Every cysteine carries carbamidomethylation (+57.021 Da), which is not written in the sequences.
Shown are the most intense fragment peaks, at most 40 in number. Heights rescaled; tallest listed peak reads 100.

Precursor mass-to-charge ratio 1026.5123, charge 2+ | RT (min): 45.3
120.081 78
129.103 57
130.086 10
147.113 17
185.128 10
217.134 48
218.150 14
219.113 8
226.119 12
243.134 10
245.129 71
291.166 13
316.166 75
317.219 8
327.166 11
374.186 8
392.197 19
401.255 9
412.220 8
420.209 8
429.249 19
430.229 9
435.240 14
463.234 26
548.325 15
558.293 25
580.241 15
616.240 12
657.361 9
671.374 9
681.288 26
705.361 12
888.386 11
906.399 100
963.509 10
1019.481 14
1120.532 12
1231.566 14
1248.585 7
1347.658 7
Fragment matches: 147.11 = y1+, 291.17 = y3+, 420.21 = y4+, 580.24 = y5+, 681.29 = y6+, 906.40 = y8+, 1019.48 = y9+, 1120.53 = y10+, 1248.59 = y11+, 1347.66 = y12+, 245.13 = b2+, 392.20 = b3+, 463.23 = b4+, 705.36 = b6+, 129.10 = y1-H2O+, 130.09 = y1-NH3+, 888.39 = y8-H2O+, 1231.57 = y11-NH3+, 374.19 = b3-H2O+, 217.13 = a2+, 435.24 = a4+, 185.13 = internal AL, 219.11 = internal FA, 226.12 = internal PQ, 243.13 = internal LE, 316.17 = internal PFA, 327.17 = internal PQT, 429.25 = internal PFAL, 616.24 = internal PQTCE, 657.36 = internal PFALEV, 120.08 = immonium F
Candidate: FPFALEVQTLPQTCEGSK - 99%
Mods: only the fixed ones; Precursor error: +3.2 ppm; Share of listed intensity explained: 88%; Stretches of unproven order: F1-P2, L5-E6, P11-Q12, G16-S17
Likely interfering peptide: ATKEQLKTVLGNFSAFVAK, charge 2, m/z 1026.58; its peaks: 218.15 = y2+, 317.22 = y3+, 430.23 = b4+, 558.29 = b5+, 671.37 = b6+

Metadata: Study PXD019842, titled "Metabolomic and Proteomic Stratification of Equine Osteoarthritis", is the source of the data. organism=Equus caballus. Sample details: material: synovial fluid; extract: native (no depletion). enzyme=trypsin. The instrument used was Q Exactive.